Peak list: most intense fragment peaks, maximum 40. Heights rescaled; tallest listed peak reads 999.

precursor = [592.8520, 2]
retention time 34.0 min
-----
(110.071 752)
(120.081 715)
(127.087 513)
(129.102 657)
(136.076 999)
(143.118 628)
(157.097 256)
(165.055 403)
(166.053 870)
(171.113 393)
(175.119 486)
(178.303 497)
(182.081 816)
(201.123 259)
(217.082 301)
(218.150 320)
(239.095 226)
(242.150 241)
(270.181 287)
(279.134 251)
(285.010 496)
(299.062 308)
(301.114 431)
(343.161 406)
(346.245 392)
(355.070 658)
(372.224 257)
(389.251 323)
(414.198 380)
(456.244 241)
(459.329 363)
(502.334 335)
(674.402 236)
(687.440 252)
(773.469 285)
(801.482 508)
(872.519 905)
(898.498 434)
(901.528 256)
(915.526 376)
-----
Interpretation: unknown

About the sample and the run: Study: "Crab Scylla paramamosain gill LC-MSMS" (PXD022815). This one is from Scylla paramamosain. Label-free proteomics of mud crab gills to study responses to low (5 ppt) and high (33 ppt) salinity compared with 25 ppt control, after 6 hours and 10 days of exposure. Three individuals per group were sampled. Digested with trypsin. MS instrument: Orbitrap Fusion Lumos | fragmentation: HCD.